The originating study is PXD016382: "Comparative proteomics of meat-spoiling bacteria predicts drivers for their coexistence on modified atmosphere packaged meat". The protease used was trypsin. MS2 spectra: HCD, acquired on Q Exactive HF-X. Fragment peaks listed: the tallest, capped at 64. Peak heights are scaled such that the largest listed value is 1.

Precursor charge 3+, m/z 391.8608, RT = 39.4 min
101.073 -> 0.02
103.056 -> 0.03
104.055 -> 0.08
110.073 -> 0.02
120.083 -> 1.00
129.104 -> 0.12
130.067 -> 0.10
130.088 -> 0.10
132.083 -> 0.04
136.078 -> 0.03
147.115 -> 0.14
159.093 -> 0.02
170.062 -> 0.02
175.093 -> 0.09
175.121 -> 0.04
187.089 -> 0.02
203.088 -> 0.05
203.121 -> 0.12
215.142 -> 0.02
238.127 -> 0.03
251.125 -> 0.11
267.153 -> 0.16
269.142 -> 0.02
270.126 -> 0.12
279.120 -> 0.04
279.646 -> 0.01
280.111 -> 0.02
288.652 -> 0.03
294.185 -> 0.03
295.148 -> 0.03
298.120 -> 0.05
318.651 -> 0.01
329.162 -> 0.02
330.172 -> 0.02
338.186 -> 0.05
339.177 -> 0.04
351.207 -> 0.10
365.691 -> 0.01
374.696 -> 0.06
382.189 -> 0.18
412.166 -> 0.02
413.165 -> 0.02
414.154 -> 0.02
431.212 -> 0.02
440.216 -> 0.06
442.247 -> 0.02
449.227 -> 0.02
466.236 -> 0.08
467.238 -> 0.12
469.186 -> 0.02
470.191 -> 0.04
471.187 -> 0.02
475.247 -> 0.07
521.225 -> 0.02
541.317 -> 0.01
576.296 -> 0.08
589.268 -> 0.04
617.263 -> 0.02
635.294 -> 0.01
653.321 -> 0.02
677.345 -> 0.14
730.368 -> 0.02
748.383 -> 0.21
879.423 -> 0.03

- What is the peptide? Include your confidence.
  FFMATTHYR (prob. 0.99)

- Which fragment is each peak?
  120.083 -> imm. F | 748.383 -> y6 | 267.153 -> a2 | 677.345 -> y5 | 251.125 -> internal-FM-CO | 175.093 -> internal-MA-CO | 104.055 -> imm. M | 576.296 -> y4 | 475.247 -> y3 | 374.696 -> y6²⁺ | 440.216 -> y7²⁺ | 338.186 -> y2 | 203.088 -> internal-MA | 339.177 -> y5²⁺ | 175.121 -> y1 | 279.120 -> internal-FM | 288.652 -> y4²⁺ | 238.127 -> y3²⁺ | 295.148 -> b2 | 136.078 -> imm. Y | 879.423 -> y7 | 110.073 -> imm. H | 431.212 -> y7-H2O²⁺ | 330.172 -> y5-H2O²⁺ | 730.368 -> y6-H2O | 365.691 -> y6-H2O²⁺ | 279.646 -> y4-H2O²⁺

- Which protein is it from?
  Cysteine--tRNA ligase (cysS, A0A2R7ZQV7, Carnobacterium divergens), residues 296 to 304 (shared; other genes: 1).